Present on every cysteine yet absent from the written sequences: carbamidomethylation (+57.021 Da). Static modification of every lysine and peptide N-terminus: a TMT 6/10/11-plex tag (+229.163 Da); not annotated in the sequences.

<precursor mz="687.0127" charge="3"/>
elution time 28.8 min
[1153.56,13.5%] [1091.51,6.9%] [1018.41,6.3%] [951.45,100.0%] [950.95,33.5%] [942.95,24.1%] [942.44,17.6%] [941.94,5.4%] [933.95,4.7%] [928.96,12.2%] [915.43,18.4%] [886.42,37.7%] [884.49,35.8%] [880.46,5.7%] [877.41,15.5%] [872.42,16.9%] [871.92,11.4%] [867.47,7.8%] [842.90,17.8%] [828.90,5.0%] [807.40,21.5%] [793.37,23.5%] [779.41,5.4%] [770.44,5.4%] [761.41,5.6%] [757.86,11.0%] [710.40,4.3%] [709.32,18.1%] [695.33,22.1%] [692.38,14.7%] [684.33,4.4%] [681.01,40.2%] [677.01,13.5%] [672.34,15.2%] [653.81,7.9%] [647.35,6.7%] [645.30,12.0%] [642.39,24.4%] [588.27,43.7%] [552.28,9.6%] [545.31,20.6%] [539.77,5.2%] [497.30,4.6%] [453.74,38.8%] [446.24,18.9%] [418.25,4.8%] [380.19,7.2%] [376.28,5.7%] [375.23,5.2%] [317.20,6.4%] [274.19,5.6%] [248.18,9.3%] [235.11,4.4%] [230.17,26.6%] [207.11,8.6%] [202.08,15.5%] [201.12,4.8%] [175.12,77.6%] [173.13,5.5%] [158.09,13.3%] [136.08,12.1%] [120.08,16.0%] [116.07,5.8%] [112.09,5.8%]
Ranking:
  SEVFSTASDNQPAVSIR plus a sodium ion in place of a proton (+21.982 Da), site not determined	0.90
Precursor neutral mass: 2058.016 Da
Marked peaks:
mz,ion
112.09,R-NH3 immonium
120.08,F immonium
158.09,y1-NH3
175.12,y1
230.17,intact tag
317.20,b1
375.23,y3
418.25,a2
446.24,b2
545.31,b3
642.39,y6
681.01,parent-H2O+++
684.33,y13++
692.38,b4
757.86,y14++
761.41,b5-H2O
770.44,y7
779.41,b5
807.40,y15++
867.47,y8-NH3
871.92,y16++
872.42,y16++ 13C
880.46,b6
884.49,y8
1091.51,y10-NH3

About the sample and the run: The sample analysed here came from Chryseobacterium sp. P567. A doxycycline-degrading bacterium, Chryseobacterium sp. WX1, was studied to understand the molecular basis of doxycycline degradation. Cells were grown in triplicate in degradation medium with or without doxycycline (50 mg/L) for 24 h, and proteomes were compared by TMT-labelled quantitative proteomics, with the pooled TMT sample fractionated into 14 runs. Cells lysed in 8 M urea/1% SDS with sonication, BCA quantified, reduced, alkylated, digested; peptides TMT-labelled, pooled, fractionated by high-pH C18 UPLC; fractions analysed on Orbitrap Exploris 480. Sample details: strain: WX1; material: cells; time: 24 h; medium: doxycycline degradation medium. Enzyme: trypsin. Instrument: Orbitrap Exploris 480 (fragmentation by HCD).